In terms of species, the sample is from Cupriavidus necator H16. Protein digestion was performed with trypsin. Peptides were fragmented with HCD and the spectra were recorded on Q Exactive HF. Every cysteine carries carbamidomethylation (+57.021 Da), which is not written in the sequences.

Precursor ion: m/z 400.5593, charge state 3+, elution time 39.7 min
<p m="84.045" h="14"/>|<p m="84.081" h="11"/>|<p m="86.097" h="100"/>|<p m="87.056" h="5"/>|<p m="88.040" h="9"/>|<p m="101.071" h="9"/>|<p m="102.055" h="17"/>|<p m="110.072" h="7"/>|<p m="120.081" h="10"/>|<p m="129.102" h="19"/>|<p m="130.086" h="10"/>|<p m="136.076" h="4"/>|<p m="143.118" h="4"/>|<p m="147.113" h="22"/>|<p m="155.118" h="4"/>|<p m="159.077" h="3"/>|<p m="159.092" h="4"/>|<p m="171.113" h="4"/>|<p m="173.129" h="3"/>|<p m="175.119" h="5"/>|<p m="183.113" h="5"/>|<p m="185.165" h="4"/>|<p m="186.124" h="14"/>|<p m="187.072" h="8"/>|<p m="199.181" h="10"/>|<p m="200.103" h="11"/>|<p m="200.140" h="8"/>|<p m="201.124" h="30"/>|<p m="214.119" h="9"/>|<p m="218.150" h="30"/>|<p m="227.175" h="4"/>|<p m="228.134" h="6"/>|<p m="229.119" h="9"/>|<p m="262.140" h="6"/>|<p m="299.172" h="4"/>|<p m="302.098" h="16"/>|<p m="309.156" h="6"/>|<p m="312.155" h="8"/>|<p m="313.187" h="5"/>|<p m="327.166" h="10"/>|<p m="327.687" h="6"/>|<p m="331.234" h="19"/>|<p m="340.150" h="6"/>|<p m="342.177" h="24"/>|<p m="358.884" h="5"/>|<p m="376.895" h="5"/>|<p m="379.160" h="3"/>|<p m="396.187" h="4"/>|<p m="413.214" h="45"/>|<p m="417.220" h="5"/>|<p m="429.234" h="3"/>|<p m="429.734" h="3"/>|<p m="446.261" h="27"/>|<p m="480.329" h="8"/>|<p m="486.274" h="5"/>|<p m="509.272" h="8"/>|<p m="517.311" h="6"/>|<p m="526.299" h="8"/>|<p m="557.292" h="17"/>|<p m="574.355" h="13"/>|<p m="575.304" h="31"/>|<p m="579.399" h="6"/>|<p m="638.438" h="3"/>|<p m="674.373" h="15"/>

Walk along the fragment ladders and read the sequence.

With m/z 400.5593 and charge 3+, the precursor has a neutral mass of 1198.656 Da.

y-ion series, C-terminus onward, starting at 19.018 (water plus a proton):
y1 147.113: +128.095 = K
y2 218.150: +71.037 = A
y3 331.234: +113.084 = L/I
y4 446.261: +115.027 = a gap consistent with D
y5 575.304: +129.043 = E
y6 674.373: +99.069 = V
Remaining mass between the last y ion and MH+: 525.29 = a gap, not read here

We read the b series from the N-terminus, starting from a proton (1.007):
b2 214.119: +213.112 = a gap, perhaps G + R, or N + V
b3 342.177: +128.058 = Q
b4 413.214: +71.037 = A
b5 526.299: +113.085 = L/I

Putting the steps together: [213.112]QALVE[115.027]LAK. This is not a full sequence. Any L could be I.

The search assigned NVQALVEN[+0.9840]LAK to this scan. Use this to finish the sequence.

213.112: NV, 213.111 by calculation
115.027: N[+0.9840], 115.027 by calculation
The peptide's calculated mass is 1198.656 Da.

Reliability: confident, 99%
Annotation: 147.113 = y1, 218.150 = y2, 331.234 = y3, 446.261 = y4, 575.304 = y5, 674.373 = y6, 214.119 = b2, 342.177 = b3, 413.214 = b4, 526.299 = b5, 129.102 = y1-18, 130.086 = y1-17, 200.140 = y2-18, 201.124 = y2-17, 429.234 = y4-17, 557.292 = y5-18, 396.187 = b4-17, 509.272 = b5-17, 87.056 = a1, 186.124 = a2, 200.103 = QA internal, 228.134 = VQ internal, 229.119 = VE internal, 299.172 = VQA internal, 313.187 = QAL internal, 84.045 = immonium E-18, 84.081 = immonium K-17, 86.097 = immonium L/I, 101.071 = immonium Q, 102.055 = immonium E